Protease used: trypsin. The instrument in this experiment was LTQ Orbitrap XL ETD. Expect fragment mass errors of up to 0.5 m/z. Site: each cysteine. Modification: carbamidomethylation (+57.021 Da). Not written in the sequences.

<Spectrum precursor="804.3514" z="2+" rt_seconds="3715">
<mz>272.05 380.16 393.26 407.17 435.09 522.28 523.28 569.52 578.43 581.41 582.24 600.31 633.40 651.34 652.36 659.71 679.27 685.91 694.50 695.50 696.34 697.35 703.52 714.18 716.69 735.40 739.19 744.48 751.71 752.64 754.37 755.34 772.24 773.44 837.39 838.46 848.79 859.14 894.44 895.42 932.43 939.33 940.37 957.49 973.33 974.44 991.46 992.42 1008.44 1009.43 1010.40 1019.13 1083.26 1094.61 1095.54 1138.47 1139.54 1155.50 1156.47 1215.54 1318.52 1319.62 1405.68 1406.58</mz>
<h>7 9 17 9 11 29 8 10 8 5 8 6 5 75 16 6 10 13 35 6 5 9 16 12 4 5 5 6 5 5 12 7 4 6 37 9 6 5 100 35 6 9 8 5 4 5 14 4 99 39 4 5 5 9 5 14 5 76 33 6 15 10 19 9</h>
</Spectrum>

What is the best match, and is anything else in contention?
MASYFNGWEEFAR
Posterior probability: 99%

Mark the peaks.
272.05 = b3-H2O | 393.26 = y3 | 435.09 = b4-H2O | 522.28 = y4 | 523.28 = y4 isotope | 578.43 = y9++ | 582.24 = b5-H2O | 600.31 = b5 | 633.40 = y5-H2O | 651.34 = y5 | 652.36 = y5 isotope | 659.71 = y10++ | 694.50 = y11-H2O++ | 697.35 = b6-NH3 | 703.52 = y11++ | 714.18 = b6 | 754.37 = b7-NH3 | 755.34 = b7-NH3 isotope | 837.39 = y6 | 838.46 = y6 isotope | 894.44 = y7 | 895.42 = y7 isotope | 939.33 = b8-H2O | 957.49 = b8 | 991.46 = y8-NH3 | 992.42 = y8-NH3 isotope | 1008.44 = y8 | 1009.43 = y8 isotope | 1138.47 = y9-NH3 | 1139.54 = y9-NH3 isotope | 1155.50 = y9 | 1156.47 = y9 isotope | 1215.54 = b10 | 1318.52 = y10 | 1319.62 = y10 isotope | 1405.68 = y11 | 1406.58 = y11 isotope

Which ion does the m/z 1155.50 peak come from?
The m/z 1155.50 peak is y9, meaning the last 9 residues (FNGWEEFAR), charge 1+.

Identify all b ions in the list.
b5, b6, b8 and b10.